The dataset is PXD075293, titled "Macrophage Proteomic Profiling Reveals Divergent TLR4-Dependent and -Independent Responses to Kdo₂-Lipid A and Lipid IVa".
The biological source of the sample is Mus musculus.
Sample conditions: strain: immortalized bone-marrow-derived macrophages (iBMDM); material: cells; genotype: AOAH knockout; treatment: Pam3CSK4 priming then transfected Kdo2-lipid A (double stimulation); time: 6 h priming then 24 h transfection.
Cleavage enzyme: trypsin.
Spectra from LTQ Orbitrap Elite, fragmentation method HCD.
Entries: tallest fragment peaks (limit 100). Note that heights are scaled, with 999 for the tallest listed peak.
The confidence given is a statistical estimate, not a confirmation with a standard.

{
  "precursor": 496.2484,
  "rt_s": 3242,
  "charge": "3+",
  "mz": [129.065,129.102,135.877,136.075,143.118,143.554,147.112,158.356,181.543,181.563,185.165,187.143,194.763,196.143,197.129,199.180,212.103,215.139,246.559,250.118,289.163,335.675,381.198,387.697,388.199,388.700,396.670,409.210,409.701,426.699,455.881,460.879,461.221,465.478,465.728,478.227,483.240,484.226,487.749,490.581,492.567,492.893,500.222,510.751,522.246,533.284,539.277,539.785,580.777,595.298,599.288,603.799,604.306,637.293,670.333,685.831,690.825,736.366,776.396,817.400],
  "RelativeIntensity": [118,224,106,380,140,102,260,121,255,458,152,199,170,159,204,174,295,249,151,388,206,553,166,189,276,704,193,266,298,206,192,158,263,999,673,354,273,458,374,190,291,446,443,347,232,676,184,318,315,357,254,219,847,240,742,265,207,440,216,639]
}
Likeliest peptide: [Carbamidomethyl]-RGNDVAFHFNPR (confidence 0.20); else RGND[Carbamidomethyl]VAFHFNPR (confidence 0.15); else something else (confidence 0.65)
Ion assignments, taking the likeliest candidate:
- 335.68: y_5 2+
- 409.21: y_6 2+
- 500.22: b_4
- 533.28: y_4
- 599.29: b_5
- 670.33: b_6
- 817.40: b_7